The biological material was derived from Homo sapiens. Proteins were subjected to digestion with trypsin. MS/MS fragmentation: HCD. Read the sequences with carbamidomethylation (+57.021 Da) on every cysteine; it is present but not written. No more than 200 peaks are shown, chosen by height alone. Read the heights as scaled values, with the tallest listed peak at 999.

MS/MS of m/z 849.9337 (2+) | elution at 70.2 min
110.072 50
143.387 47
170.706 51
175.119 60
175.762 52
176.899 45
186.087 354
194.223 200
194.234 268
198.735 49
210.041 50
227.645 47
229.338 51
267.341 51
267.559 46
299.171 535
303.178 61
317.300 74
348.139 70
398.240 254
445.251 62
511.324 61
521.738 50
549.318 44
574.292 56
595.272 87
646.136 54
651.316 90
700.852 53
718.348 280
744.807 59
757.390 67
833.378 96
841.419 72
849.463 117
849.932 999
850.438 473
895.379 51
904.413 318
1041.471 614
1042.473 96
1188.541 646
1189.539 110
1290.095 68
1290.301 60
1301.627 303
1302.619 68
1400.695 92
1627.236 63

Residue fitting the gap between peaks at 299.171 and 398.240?
Between the peaks lies a gap of 99.069, matching valine (V), for which the residue mass is 99.068.

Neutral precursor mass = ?
Neutral mass: 1697.853 Da; formula: (m/z − 1.00728) × 2.

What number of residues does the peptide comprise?
15 residues long.

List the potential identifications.
GQLVLFHADGQTEQR
Match confidence: 99%

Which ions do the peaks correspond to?
849.932 p^2, 1188.541 y10, 1041.471 y9, 299.171 b3, 850.438 p^2+i, 186.087 b2, 904.413 y8, 1301.627 y11, 718.348 y6, 398.240 b4, 1189.539 y10+i, 1042.473 y9+i, 833.378 y7, 1400.695 y12, 651.316 y11^2, 841.419 p-17^2, 1302.619 y11+i, 757.390 y13^2, 303.178 y2, 511.324 b5, 175.119 y1, 700.852 y12^2, 110.072 immonium H